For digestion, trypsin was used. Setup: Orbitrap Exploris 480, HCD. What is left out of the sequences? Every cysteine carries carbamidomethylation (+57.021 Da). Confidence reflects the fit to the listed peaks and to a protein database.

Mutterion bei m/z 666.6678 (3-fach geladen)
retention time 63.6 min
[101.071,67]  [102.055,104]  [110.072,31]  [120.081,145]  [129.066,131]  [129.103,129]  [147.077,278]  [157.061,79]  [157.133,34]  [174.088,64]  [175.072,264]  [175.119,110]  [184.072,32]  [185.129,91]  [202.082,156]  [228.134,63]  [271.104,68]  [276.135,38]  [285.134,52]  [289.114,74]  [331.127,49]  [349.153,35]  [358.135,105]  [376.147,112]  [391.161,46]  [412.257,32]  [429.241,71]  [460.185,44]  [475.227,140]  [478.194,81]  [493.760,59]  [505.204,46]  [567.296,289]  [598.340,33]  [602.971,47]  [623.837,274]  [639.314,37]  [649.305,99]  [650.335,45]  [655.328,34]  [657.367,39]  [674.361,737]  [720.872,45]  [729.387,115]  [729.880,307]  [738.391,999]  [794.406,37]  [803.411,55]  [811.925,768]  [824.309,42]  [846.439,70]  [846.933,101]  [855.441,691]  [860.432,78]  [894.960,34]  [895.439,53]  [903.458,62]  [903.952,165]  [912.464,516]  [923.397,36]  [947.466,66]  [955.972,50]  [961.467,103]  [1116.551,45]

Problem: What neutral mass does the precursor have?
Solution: 1996.982 Da, i.e. (m/z − 1.00728) × 3.

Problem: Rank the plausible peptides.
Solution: SSNSFQTLFENQNGRIR
Confidence in the match: 0.99

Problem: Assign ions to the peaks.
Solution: immonium Q at 101.071, immonium E at 102.055, immonium F at 120.081, a2+ at 147.077, b2-H2O+ at 157.061, SN-CO internal at 174.088, b2+ at 175.072, y1+ at 175.119, SN-H2O internal at 184.072, SN internal at 202.082, b3-H2O+ at 271.104, FQ internal at 276.135, b3+ at 289.114, NSF internal at 349.153, b4-H2O+ at 358.135, b4+ at 376.147, FEN internal at 391.161, y7++ at 429.241, y8++ at 493.760, b5-H2O+ at 505.204, y9++ at 567.296, y5-NH3+ at 598.340, y10++ at 623.837, y11++ at 674.361, y12-H2O++ at 729.387, y12-NH3++ at 729.880, y12++ at 738.391, y13-NH3++ at 803.411, y13++ at 811.925, y14-H2O++ at 846.439, y14-NH3++ at 846.933, y14++ at 855.441, y15-H2O++ at 903.458, y15-NH3++ at 903.952, y15++ at 912.464, y16-NH3++ at 947.466, y16++ at 955.972, y9-NH3+ at 1116.551

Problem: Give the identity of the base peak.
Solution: That peak, m/z 738.391, is y12++: the last 12 residues (QTLFENQNGRIR), charge 2+.

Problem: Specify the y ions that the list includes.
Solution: y1, y7, y8, y9, y10, y11, y12, y13, y14, y15 and y16.